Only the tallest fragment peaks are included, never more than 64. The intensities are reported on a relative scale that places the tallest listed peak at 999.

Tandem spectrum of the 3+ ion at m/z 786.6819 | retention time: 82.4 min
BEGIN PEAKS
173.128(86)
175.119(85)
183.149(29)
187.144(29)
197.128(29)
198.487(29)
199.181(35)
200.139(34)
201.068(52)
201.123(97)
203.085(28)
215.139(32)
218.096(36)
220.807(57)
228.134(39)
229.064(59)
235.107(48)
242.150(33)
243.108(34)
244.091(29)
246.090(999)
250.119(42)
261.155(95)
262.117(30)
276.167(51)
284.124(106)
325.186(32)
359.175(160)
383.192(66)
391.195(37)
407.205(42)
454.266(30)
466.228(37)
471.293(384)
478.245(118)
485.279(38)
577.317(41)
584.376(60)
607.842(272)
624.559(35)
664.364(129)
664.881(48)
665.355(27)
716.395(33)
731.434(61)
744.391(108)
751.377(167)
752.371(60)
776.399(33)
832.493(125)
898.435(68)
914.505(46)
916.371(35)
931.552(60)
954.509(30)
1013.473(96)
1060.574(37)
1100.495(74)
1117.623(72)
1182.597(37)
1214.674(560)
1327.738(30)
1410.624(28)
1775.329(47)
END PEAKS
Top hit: ISFDNEYFNQSDFSSVAMTR (prob. 99%)
Modified residues: none | Monoisotopic mass: 2357.0270 Da | Intensity explained: 17% | Backbone bonds with an ion: 10 of 19 | Protein: Kinesin-like protein KIF1B (KIF1B, O60333) | Order not shown by the fragments: I1-S2, F3-Q10
Peak labels:
BEGIN PEAKS
173.128(86) <a2>
175.119(85) <y1>
183.149(29) <unknown>
187.144(29) <unknown>
197.128(29) <unknown>
198.487(29) <unknown>
199.181(35) <unknown>
200.139(34) <unknown>
201.068(52) <unknown>
201.123(97) <b2>
203.085(28) <unknown>
215.139(32) <unknown>
218.096(36) <unknown>
220.807(57) <unknown>
228.134(39) <unknown>
229.064(59) <unknown>
235.107(48) <unknown>
242.150(33) <unknown>
243.108(34) <unknown>
244.091(29) <unknown>
246.090(999) <unknown>
250.119(42) <unknown>
261.155(95) <unknown>
262.117(30) <unknown>
276.167(51) <y2>
284.124(106) <unknown>
325.186(32) <unknown>
359.175(160) <unknown>
383.192(66) <unknown>
391.195(37) <unknown>
407.205(42) <y3>
454.266(30) <unknown>
466.228(37) <unknown>
471.293(384) <unknown>
478.245(118) <y4>
485.279(38) <unknown>
577.317(41) <y5>
584.376(60) <unknown>
607.842(272) <unknown>
624.559(35) <unknown>
664.364(129) <unknown>
664.881(48) <unknown>
665.355(27) <unknown>
716.395(33) <unknown>
731.434(61) <unknown>
744.391(108) <unknown>
751.377(167) <y7>
752.371(60) <unknown>
776.399(33) <unknown>
832.493(125) <unknown>
898.435(68) <y8>
914.505(46) <unknown>
916.371(35) <unknown>
931.552(60) <unknown>
954.509(30) <unknown>
1013.473(96) <y9>
1060.574(37) <unknown>
1100.495(74) <y10>
1117.623(72) <unknown>
1182.597(37) <unknown>
1214.674(560) <unknown>
1327.738(30) <unknown>
1410.624(28) <unknown>
1775.329(47) <unknown>
END PEAKS

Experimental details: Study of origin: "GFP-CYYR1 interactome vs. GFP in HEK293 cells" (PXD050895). Species sampled: Homo sapiens. Sample conditions: strain: HEK293; material: cell lysate; extract: GFP-Trap affinity pull-down. The digesting enzyme was trypsin. Mass spectrometer: Q Exactive HF-X. Fragmentation method: HCD.